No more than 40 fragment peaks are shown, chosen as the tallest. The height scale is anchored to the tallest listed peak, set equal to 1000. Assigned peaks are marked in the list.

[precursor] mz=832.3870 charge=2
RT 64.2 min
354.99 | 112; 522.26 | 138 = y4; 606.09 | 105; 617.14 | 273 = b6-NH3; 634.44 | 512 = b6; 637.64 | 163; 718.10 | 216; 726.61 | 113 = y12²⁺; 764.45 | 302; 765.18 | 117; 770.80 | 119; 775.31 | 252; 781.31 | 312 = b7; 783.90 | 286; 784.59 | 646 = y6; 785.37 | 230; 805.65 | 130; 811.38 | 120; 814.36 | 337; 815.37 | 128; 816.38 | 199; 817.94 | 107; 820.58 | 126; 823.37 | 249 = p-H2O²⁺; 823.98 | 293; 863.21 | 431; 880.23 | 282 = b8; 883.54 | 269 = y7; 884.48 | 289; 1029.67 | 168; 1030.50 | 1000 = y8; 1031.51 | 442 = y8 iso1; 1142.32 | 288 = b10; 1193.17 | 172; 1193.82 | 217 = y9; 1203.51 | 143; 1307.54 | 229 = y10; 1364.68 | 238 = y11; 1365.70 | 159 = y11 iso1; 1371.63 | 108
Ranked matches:
1. DPSGNYFVFN(+0.98)DIFK, 0.98
Mods: deamidation on N10 | Monoisotopic mass: 1662.7566 Da | Precursor mass error: +1.7 ppm | Explained intensity: 54%

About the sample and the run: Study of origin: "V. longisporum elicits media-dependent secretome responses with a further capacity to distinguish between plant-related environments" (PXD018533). The sample was taken from Verticillium longisporum. Sample conditions: strain: Vl43; material: culture supernatant (exoproteome); medium: simulated xylem medium; time: 4 days in test medium after 4 days pre-culture. The sample was digested using trypsin. MS/MS on LTQ Orbitrap Velos, fragmentation by CID. The fragment scans are low resolution (about ±0.5 m/z).